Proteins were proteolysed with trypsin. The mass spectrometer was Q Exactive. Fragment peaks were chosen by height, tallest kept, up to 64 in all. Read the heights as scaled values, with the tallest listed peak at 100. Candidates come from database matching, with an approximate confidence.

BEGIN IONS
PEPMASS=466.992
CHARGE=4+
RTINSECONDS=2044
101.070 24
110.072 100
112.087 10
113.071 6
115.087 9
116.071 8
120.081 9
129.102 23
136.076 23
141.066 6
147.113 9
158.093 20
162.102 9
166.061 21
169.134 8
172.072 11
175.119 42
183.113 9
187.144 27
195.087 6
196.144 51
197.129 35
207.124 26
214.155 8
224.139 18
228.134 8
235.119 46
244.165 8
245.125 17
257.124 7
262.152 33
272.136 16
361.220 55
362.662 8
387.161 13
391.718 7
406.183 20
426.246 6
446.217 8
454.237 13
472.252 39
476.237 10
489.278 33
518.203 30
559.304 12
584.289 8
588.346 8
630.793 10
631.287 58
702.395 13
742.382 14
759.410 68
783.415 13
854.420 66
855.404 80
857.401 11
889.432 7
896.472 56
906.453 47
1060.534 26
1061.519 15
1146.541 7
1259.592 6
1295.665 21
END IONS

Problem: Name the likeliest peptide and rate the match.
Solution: QLLMDRDPHGNVQVSR, 99%

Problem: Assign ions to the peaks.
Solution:
mz,ion
101.070,a1
110.072,imm(H)
112.087,imm(R-NH3)
158.093,y1-NH3
172.072,int. GN
175.119,y1
195.087,int. HG
207.124,int. PH-CO
214.155,a2
224.139,b2-H2O
228.134,int. VQ
235.119,int. PH
245.125,y2-NH3
262.152,y2
272.136,int. DR
361.220,y3
387.161,int. DRD
406.183,int. PHGN
472.252,y4-NH3
476.237,b8-H2O 2+
489.278,y4
518.203,int. MDRD
588.346,y5
630.793,b11-NH3 2+
702.395,y6
742.382,y7-NH3
759.410,y7
854.420,b7-H2O
855.404,b7-NH3
896.472,y8
1146.541,b10-NH3
1259.592,b11-H2O